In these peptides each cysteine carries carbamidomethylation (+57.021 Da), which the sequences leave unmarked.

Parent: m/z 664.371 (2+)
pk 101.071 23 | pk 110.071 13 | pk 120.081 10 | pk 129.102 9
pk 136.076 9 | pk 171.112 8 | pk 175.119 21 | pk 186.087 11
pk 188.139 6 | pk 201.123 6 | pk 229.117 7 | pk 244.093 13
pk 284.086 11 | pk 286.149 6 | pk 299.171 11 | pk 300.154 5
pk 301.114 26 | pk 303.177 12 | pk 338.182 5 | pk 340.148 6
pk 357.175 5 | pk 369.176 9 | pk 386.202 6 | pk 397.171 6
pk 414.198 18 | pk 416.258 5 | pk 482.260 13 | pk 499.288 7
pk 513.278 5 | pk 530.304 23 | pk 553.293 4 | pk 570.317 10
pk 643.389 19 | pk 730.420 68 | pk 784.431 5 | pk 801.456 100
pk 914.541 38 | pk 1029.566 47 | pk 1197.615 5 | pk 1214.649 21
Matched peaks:
801.456  y(7)
730.420  y(6)
1029.566  y(9)
914.541  y(8)
301.114  int(GQD)
101.071  Imm-Q
530.304  y(4)
1214.649  y(11)
175.119  y(1)
643.389  y(5)
414.198  b(4)
244.093  int(QD)
303.177  y(2)
299.171  b(3)
186.087  int(GQ)
570.317  y(10)-H2O(2+)
171.112  b(2)
229.117  int(DL)
286.149  y(2)-NH3
386.202  a(4)
201.123  int(SL)
397.171  b(4)-NH3
784.431  y(7)-NH3
1197.615  y(11)-NH3
300.154  int(DLA)
513.278  y(4)-NH3
357.175  int(QDL)
416.258  y(3)
Peptide matches:
1) IGQDLASLNIQR (very high, 99%)
PTMs: none
Calculated mass: 1326.7256 Da
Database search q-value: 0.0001
Protein: Peroxidasin (DPMN_039541, A0A9D4CW58)
Location: 696-707
Measured neutral mass: 1326.727 Da

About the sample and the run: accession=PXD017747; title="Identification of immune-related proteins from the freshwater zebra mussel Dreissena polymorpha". The sample was taken from Dreissena polymorpha. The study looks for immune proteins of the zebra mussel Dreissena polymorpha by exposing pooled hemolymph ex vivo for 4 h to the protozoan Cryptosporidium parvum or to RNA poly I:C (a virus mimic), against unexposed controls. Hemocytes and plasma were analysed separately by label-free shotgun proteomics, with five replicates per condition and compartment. Peptides were produced with trypsin as the protease. For these measurements the instrument was Q Exactive HF.